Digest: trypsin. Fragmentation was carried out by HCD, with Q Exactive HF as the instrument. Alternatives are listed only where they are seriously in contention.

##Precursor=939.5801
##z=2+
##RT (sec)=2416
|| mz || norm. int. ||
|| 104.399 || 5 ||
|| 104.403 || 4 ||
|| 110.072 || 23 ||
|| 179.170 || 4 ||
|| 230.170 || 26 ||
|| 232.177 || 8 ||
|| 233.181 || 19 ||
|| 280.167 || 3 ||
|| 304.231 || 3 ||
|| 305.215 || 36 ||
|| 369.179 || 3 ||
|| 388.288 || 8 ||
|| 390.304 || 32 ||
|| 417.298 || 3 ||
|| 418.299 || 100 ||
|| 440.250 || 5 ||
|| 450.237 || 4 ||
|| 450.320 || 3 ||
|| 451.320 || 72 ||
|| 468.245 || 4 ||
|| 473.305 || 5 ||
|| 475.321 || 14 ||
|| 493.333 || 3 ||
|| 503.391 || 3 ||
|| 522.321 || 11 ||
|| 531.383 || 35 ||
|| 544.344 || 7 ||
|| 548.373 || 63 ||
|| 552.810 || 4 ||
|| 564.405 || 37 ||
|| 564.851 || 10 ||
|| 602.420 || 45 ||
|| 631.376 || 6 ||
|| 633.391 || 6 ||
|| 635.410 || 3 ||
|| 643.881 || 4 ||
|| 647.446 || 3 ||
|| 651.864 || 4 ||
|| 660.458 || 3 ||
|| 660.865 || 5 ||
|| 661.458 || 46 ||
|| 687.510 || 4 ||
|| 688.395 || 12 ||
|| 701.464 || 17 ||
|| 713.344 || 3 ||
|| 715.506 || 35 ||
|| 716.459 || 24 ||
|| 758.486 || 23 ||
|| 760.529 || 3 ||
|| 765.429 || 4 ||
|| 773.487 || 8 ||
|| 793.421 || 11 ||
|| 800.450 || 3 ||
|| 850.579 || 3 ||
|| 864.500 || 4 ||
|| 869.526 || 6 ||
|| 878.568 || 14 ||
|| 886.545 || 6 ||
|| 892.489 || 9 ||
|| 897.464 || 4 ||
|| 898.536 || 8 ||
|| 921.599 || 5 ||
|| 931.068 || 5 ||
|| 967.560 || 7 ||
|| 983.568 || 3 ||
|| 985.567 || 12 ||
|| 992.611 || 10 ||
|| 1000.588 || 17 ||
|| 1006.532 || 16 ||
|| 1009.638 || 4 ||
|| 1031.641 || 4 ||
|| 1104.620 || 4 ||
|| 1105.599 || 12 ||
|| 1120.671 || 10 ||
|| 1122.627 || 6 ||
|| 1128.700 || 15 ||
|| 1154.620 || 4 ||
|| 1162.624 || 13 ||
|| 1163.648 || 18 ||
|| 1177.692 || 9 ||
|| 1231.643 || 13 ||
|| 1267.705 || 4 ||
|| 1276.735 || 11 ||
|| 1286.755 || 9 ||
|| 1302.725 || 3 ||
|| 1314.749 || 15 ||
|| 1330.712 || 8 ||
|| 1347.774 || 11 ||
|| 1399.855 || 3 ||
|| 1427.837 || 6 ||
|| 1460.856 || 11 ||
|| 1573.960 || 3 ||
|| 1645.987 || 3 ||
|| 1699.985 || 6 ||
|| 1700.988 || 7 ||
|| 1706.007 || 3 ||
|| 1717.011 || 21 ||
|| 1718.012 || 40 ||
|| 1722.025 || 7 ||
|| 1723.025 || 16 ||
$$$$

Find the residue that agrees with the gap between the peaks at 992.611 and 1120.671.
The step is 128.060; glutamine (Q) has residue mass 128.059 and matches it.

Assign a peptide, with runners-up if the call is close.
#1 [TMTpro]-LLALYNQGHIK[TMTpro] [confident, 99%]

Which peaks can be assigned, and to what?
imm(H) 110.072
cleaved tag 305.215
a1 390.304
b1 418.299
y1 451.320
a2 503.391
b2 531.383
y2 564.405
b3 602.420
a4 687.510
y3 701.464
b4 715.506
y4 758.486
a5 850.579
b5 878.568
y5 886.545
prec-NH3 2+ 931.068
y6-NH3 983.568
b6 992.611
y6 1000.588
b7 1120.671
y7 1163.648
b8 1177.692
y8 1276.735
a9 1286.755
b9 1314.749
y9 1347.774
b10 1427.837
y10 1460.856

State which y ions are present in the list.
y1, y2, y3, y4, y5, y6, y7, y8, y9 and y10.

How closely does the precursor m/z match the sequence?
m/z calculated: 939.5765. Resulting error: +3.9 ppm.

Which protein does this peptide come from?
Synaptic vesicle membrane protein VAT-1 homolog (VAT1, Q99536), residues 345 to 355.

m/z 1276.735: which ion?
m/z 1276.735 is assigned as y8, that is, the last 8 residues (LYNQGHIK), charge 1+.